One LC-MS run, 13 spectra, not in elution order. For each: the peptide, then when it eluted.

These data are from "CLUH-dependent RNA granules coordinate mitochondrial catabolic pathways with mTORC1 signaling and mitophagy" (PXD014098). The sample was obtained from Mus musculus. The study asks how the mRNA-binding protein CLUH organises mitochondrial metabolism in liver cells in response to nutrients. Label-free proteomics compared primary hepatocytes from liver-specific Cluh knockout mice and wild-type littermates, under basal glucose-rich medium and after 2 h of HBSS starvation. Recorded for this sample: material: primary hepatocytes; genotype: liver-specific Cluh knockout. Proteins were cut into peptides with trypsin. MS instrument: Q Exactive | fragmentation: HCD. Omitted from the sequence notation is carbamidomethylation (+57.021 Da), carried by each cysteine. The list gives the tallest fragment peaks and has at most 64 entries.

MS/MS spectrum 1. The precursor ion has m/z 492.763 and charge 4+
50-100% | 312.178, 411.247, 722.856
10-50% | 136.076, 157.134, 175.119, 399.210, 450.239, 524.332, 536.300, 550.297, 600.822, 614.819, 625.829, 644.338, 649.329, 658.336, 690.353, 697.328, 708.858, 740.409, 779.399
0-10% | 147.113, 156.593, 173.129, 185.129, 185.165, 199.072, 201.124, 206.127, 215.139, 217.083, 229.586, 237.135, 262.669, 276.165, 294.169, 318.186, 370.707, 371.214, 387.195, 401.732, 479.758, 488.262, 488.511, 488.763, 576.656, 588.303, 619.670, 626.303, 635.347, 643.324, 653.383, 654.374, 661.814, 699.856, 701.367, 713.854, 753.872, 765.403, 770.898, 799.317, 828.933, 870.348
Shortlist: {"TREIQRDSLESELVHR": "99%"}
Annotated peaks: y2++ (156.59), int(SL-CO) (173.13), y1 (175.12), int(ES-H2O) (199.07), int(SL) (201.12), y3++ (206.13), int(ES) (217.08), int(VH) (237.14), y4++ (262.67), y2-H2O (294.17), y2 (312.18), y5-H2O++ (318.19), y6++ (370.71), y3 (411.25), b7++ (450.24), prec-H2O++++ (488.26), prec-NH3++++ (488.51), prec-NH3++++ isotope (488.76), y4 (524.33), b9++ (550.30), b10++ (614.82), b11-H2O++ (649.33), b11++ (658.34), b12-H2O++ (713.85), b12++ (722.86), y6 (740.41), b13++ (779.40), b14++ (828.93)
RT: 69.3 min

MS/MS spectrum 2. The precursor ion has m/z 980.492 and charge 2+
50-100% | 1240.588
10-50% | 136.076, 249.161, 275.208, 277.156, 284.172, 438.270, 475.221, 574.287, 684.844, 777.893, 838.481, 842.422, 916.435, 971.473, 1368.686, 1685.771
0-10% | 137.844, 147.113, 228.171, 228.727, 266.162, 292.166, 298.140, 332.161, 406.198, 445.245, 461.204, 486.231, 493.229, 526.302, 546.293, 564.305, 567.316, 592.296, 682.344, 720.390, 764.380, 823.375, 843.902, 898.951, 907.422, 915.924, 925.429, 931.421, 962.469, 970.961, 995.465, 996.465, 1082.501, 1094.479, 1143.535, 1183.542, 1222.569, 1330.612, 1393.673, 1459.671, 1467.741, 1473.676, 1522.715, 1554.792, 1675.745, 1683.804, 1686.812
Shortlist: {"YLESVKPFANEDEYKK": "99%"}
Annotated peaks: imm. Y (136.08), y1 (147.11), int(VK) (228.17), a2 (249.16), y2 (275.21), b2 (277.16), int(YK) (292.17), b3 (406.20), y3 (438.27), b4-H2O (475.22), b4 (493.23), a5 (564.31), y4 (567.32), b5-H2O (574.29), b5 (592.30), y5 (682.34), y11++ (684.84), b6 (720.39), y13++ (777.89), y14++ (842.42), y15++ (898.95), b15++ (907.42), y7 (925.43), prec-H2O++ (971.47), y8 (996.47), y9 (1143.54), y10-H2O (1222.57), y10 (1240.59), y11 (1368.69), b12 (1393.67), y12 (1467.74), b13 (1522.72), y13 (1554.79), y14 (1683.80), b14 (1685.77)
RT: 81.5 min

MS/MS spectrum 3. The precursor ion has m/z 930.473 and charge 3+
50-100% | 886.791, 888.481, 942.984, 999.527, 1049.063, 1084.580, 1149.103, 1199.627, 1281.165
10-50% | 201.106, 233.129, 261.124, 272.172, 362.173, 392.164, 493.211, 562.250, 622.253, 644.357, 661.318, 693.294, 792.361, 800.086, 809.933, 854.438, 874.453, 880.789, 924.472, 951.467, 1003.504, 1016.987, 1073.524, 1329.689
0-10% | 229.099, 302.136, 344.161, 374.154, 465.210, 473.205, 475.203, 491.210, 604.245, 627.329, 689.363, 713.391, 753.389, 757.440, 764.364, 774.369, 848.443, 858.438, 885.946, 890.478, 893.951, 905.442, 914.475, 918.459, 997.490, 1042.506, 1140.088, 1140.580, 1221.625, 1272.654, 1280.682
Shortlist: {"MPYTEAVIHEIQRFADMIPMGLAR": "99%"}
Annotated peaks: a2 (201.11), b2 (229.10), int(PY-CO) (233.13), int(PY) (261.12), int(TEA) (302.14), int(PYT-H2O) (344.16), int(PYT) (362.17), b3-H2O (374.15), b3 (392.16), b4-H2O (475.20), b4 (493.21), int(PYTEA) (562.25), b5-H2O (604.25), b5 (622.25), y6-NH3 (627.33), y6 (644.36), int(PYTEAV) (661.32), y12++ (689.36), b6 (693.29), y13++ (753.39), y7 (757.44), a7 (764.36), b7 (792.36), y21+++ (800.09), y14++ (809.93), y22+++ (854.44), b14++ (858.44), y15++ (874.45), y23+++ (886.79), y8 (888.48), b15++ (893.95), b8 (905.44), prec-H2O+++ (924.47), y16++ (942.98), b16++ (951.47), y17++ (999.53), y9 (1003.50), b17++ (1016.99), b9 (1042.51), y18++ (1049.06), b18++ (1073.52), y19++ (1084.58), y20-H2O++ (1140.09), y20-NH3++ (1140.58), y20++ (1149.10), y21++ (1199.63), y11 (1221.63), y22-NH3++ (1272.65), y22++ (1281.17), y23++ (1329.69)
RT: 226.5 min

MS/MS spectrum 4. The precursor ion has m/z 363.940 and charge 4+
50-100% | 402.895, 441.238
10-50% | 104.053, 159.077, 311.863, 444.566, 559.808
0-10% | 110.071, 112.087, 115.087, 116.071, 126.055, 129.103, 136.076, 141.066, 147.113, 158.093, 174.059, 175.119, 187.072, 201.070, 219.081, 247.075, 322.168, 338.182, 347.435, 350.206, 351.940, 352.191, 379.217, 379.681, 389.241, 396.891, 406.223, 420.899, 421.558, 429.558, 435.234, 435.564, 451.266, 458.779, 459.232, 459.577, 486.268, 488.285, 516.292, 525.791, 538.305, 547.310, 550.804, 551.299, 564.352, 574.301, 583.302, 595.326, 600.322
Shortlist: {"MDASDRGRLLYR": "99%"}
Annotated peaks: imm. M (104.05), imm. R-NH3 (112.09), imm. Y (136.08), int(AS-H2O) (141.07), y1-NH3 (158.09), int(AS) (159.08), y1 (175.12), int(DA) (187.07), a2 (219.08), b2 (247.08), y7+++ (311.86), y2 (338.18), y8+++ (350.21), y9+++ (379.22), y6++ (389.24), y10+++ (402.90), y11+++ (441.24), y3 (451.27), y7-NH3++ (458.78), y8-NH3++ (516.29), y9-NH3++ (559.81), y4 (564.35), y10-NH3++ (595.33)
RT: 53.7 min

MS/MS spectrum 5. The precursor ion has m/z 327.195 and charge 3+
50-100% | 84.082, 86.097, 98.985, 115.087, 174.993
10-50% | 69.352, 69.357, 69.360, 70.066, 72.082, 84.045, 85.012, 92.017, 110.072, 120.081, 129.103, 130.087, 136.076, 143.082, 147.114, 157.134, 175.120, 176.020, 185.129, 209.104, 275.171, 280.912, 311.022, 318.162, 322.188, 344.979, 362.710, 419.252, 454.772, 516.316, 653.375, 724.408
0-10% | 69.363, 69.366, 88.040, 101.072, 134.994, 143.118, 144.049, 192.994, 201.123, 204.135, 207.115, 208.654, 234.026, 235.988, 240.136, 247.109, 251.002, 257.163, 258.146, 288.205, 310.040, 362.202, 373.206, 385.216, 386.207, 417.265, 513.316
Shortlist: {"AAIAHLQQK": "99%"}
Annotated peaks: imm. Q-NH3 (84.05), imm. K-NH3 (84.08), imm. L/I (86.10), imm. Q (101.07), imm. H (110.07), a2 (115.09), y1-H2O (129.10), y1-NH3 (130.09), b2 (143.08), y1 (147.11), y2-H2O (257.16), y2-NH3 (258.15), y2 (275.17), int(IAH) (322.19), y6++ (362.71), y3-NH3 (386.21), y7++ (419.25), y8++ (454.77), y4 (516.32), y5 (653.38), y6 (724.41)
RT: 25.4 min

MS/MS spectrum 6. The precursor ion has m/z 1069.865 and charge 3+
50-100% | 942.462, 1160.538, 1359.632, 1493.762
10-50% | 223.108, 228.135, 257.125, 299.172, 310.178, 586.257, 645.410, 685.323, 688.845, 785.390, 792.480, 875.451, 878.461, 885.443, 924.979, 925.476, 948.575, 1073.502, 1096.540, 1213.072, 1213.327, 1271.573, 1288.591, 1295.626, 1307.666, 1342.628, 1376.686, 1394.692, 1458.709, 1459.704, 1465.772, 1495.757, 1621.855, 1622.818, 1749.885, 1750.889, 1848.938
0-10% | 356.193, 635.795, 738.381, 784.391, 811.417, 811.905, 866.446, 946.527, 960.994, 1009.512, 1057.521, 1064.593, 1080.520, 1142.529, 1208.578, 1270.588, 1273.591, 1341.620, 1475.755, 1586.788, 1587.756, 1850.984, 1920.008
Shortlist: {"VYRLIFGVDDESVQQVAQSMGTVVM(+15.99)EYK": "99%"}
Annotated peaks: int(VQ) (228.14), int(QQ) (257.13), int(QVA) (299.17), y2 (310.18), int(VQQ) (356.19), y4 (586.26), y11-H2O++ (635.80), b5 (645.41), y5 (685.32), b12-H2O++ (688.85), b13-H2O++ (738.38), y6 (784.39), b6 (792.48), b14++ (811.42), b15-H2O++ (866.45), b15++ (875.45), y8-CH4SO (878.46), y7 (885.44), b16++ (924.98), b16++ isotope (925.48), y8 (942.46), b8 (948.58), y9 (1073.50), y10-CH4SO (1096.54), y10-H2O (1142.53), y10 (1160.54), y11-H2O (1270.59), y11-NH3 (1271.57), y23-NH3++ (1273.59), y11 (1288.59), y12-CH4SO (1295.63), b11 (1307.67), y12-H2O (1341.62), y12 (1359.63), b12-H2O (1376.69), b12 (1394.69), y13 (1458.71), y13 isotope (1459.70), a13 (1465.77), b13-H2O (1475.76), b13 (1493.76), b15 (1749.89), b15 isotope (1750.89), b16 (1848.94), b17 (1920.01)
RT: 219.5 min

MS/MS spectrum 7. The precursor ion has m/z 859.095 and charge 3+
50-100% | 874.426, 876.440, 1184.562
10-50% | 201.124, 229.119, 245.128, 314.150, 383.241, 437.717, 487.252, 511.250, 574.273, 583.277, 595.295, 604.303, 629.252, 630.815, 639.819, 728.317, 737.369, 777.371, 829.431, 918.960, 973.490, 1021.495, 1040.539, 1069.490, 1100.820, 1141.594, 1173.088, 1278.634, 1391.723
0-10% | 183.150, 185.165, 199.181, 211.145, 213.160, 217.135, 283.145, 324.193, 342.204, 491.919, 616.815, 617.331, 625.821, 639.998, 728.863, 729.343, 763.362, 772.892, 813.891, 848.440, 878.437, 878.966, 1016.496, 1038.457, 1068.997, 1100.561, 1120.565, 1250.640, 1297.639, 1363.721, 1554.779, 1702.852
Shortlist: {"ACFLRDIPFSAIYFPCYAHVK": "99%"}
Annotated peaks: int(IP-CO) (183.15), int(DI-CO) (201.12), int(IP) (211.15), int(PF-CO) (217.14), int(DI) (229.12), int(PF) (245.13), y3 (383.24), y7++ (437.72), b8++ (487.25), y8++ (511.25), b10-H2O++ (595.30), b10++ (604.30), int(PCYAH) (629.25), b11-H2O++ (630.82), b11++ (639.82), int(PCYAHV) (728.32), b6 (763.36), y6 (777.37), y7 (874.43), b7 (876.44), b8 (973.49), y8 (1021.50), b9 (1120.57), y9 (1184.56), a11 (1250.64), b11 (1278.63), y10 (1297.64), a12 (1363.72), b12 (1391.72), b13 (1554.78)
RT: 196.4 min

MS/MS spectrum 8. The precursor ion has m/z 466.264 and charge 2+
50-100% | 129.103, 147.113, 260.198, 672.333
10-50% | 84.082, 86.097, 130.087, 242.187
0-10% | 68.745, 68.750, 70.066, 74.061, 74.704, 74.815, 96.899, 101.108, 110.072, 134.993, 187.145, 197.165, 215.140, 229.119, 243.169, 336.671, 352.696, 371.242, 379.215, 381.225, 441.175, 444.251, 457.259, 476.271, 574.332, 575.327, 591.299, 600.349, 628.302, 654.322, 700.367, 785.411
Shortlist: {"TLREGDLK": "95%"}
Annotated peaks: a1 (74.06), imm. K-NH3 (84.08), imm. L/I (86.10), imm. K (101.11), y1-H2O (129.10), y1-NH3 (130.09), y1 (147.11), a2 (187.15), b2 (215.14), int(DL) (229.12), y2-H2O (242.19), y2-NH3 (243.17), y2 (260.20), b6++ (336.67), b3 (371.24), prec-H2O++ (457.26), b6-H2O (654.32), b6 (672.33), y6-NH3 (700.37), b7 (785.41)
RT: 23.9 min

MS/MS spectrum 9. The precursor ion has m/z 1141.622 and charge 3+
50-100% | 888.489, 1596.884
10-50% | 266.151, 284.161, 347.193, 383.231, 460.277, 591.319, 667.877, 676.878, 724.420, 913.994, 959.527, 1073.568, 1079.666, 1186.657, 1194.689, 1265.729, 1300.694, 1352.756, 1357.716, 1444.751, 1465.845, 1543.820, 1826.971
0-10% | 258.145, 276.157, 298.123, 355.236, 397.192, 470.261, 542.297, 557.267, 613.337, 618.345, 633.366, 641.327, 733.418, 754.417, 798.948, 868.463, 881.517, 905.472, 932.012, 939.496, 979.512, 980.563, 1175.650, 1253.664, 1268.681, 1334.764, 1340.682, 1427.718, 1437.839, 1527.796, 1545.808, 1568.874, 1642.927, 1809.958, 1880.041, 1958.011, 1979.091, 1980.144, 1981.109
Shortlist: {"VIGVENLRVVDASIMPSVVSGNLNAPTVMIAEK": "99%"}
Annotated peaks: y2-H2O (258.15), int(PSV-H2O) (266.15), y2 (276.16), int(PSV) (284.16), y3 (347.19), int(PSVV) (383.23), y4 (460.28), int(PSVVS) (470.26), y5 (591.32), int(PTVMIA) (613.34), b12++ (633.37), b13-H2O++ (667.88), b13++ (676.88), b14-H2O++ (724.42), b14++ (733.42), b15++ (798.95), b8 (881.52), y8 (888.49), y18-NH3++ (905.47), y18++ (913.99), b18-NH3++ (932.01), y9 (959.53), y19++ (979.51), y10 (1073.57), b10 (1079.67), b23++ (1175.65), y11 (1186.66), b11 (1194.69), b12 (1265.73), y12 (1300.69), b13-H2O (1334.76), y13-NH3 (1340.68), b13 (1352.76), y13 (1357.72), y14-NH3 (1427.72), a14 (1437.84), y14 (1444.75), b14 (1465.85), y29++ (1527.80), y15 (1543.82), b15 (1596.88), y18-NH3 (1809.96), y18 (1826.97), b18 (1880.04), y19 (1958.01), b19 (1979.09)
RT: 214.6 min

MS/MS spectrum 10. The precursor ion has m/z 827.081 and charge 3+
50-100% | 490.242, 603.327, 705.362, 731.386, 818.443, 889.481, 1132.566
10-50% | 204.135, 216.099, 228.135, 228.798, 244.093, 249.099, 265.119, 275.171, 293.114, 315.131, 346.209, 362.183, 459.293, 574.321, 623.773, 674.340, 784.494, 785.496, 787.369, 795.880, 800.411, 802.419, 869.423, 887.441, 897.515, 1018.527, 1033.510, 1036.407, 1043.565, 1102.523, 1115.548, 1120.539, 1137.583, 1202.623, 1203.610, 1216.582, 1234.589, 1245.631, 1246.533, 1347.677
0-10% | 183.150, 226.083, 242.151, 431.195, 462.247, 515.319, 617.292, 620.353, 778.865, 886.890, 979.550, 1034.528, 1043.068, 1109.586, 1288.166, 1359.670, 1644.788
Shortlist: {"(-17.03)-QHLQIQSSQSNLNEAIMDLAAGK": "99%"}
Annotated peaks: y2 (204.14), int(QS) (216.10), int(NE-H2O) (226.08), int(NL) (228.14), int(LQ) (242.15), int(NE) (244.09), b2 (249.10), y3 (275.17), int(NEA) (315.13), y4 (346.21), b3 (362.18), int(AIMD) (431.20), y5 (459.29), a4 (462.25), b4 (490.24), y6 (574.32), b5 (603.33), b12++ (674.34), y7 (705.36), b6 (731.39), b14-NH3++ (787.37), b14++ (795.88), b7-H2O (800.41), y8 (818.44), b8-H2O (887.44), y9 (889.48), y10 (1018.53), b9 (1033.51), b10-H2O (1102.52), y11-NH3 (1115.55), b10 (1120.54), y11 (1132.57), b11-H2O (1216.58), b11 (1234.59), b12 (1347.68)
RT: 184.7 min

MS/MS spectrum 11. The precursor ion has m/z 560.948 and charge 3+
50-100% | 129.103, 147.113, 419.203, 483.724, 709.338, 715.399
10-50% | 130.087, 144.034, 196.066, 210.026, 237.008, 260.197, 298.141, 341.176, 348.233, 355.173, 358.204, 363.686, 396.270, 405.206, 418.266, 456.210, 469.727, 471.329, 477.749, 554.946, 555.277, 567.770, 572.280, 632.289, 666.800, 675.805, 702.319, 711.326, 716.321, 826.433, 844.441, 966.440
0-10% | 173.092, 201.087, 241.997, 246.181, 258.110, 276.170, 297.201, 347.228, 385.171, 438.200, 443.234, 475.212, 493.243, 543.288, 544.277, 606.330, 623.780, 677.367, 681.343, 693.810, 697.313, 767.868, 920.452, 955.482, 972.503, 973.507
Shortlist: {"SRAQEHQEPAESALK": "99%"}
Annotated peaks: y1-H2O (129.10), y1-NH3 (130.09), y1 (147.11), int(QE) (258.11), y2 (260.20), int(EPA) (298.14), b6++ (355.17), y7++ (358.20), int(PAES) (385.17), y4 (418.27), b7++ (419.20), b4 (443.23), int(PAESA) (456.21), b8-NH3++ (475.21), y9-H2O++ (477.75), b8++ (483.72), prec-H2O+++ (554.95), b10++ (567.77), b5 (572.28), b11-NH3++ (623.78), b11++ (632.29), b12-H2O++ (666.80), b12++ (675.81), a6 (681.34), b13-H2O++ (702.32), b6 (709.34), b13++ (711.33), y7 (715.40), b14++ (767.87), y8-H2O (826.43), y8 (844.44), y9-NH3 (955.48), b8 (966.44), y9 (972.50), y9 isotope (973.51)
Probable co-eluting peptide: AENEALAM(+15.99)QK/2 at m/z 560.77, with b2 (201.09), y4 (493.24), y5 (606.33), y6 (677.37), y8 (920.45)
RT: 22.6 min

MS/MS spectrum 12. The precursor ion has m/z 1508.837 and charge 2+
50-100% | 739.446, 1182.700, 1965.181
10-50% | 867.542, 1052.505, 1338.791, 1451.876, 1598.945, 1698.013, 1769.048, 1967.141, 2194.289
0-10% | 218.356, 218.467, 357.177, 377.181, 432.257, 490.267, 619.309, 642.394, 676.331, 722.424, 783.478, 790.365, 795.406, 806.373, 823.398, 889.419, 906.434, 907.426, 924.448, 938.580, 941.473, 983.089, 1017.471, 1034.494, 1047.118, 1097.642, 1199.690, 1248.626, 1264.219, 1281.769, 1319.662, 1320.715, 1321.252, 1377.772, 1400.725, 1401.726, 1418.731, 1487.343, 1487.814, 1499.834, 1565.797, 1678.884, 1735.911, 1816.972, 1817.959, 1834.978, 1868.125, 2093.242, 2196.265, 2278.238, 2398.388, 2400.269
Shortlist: {"YVNLEGFTQPVAVFLGVPFAKPPLGSLR": "99%"}
Annotated peaks: int(NLE) (357.18), b3 (377.18), y4 (432.26), b4 (490.27), b5 (619.31), y6 (642.39), b6 (676.33), y7-NH3 (722.42), y7 (739.45), a7 (795.41), b7-NH3 (806.37), b7 (823.40), y8 (867.54), b8-H2O (906.43), b8-NH3 (907.43), b8 (924.45), y9 (938.58), y19++ (983.09), b9-H2O (1034.49), y20++ (1047.12), b9 (1052.51), y21++ (1097.64), y11 (1182.70), y23++ (1199.69), b11 (1248.63), y24++ (1264.22), y12 (1281.77), b12 (1319.66), y13 (1338.79), y26++ (1377.77), b13-H2O (1400.73), b13-H2O isotope (1401.73), b13 (1418.73), y14 (1451.88), prec-H2O++ (1499.83), b14 (1565.80), y15 (1598.95), b15 (1678.88), y16 (1698.01), b16 (1735.91), y17 (1769.05), b17-H2O (1816.97), b17-NH3 (1817.96), b17 (1834.98), y18 (1868.13), y19 (1965.18), y20 (2093.24), y21 (2194.29), b21 (2278.24)
RT: 226.3 min

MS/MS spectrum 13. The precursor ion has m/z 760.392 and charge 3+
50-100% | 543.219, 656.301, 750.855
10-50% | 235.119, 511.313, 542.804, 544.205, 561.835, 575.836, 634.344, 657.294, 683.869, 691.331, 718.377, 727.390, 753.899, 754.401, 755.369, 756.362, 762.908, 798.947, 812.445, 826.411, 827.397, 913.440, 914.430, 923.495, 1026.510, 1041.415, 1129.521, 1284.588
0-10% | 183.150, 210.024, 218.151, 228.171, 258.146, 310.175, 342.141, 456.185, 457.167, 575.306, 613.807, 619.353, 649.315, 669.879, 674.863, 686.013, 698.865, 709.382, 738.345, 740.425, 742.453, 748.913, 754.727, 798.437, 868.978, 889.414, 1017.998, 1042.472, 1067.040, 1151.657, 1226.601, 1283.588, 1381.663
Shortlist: {"KVPRLPATSAESESAVISNGEH": "99%"}
Annotated peaks: b2 (228.17), int(SAV) (258.15), y3 (342.14), y4 (456.19), b10++ (511.31), y5 (543.22), b11++ (575.84), b12++ (619.35), y6 (656.30), b13-H2O++ (674.86), b13++ (683.87), b14-H2O++ (718.38), b14++ (727.39), y7-NH3 (738.35), b15-H2O++ (753.90), prec-H2O+++ (754.40), prec-NH3+++ (754.73), y7 (755.37), b15++ (762.91), b16++ (812.45), y8 (826.41), b17++ (868.98), y9 (913.44), y20-NH3++ (1018.00), y20++ (1026.51), y10 (1042.47), y21-H2O++ (1067.04), y11 (1129.52)
RT: 84.4 min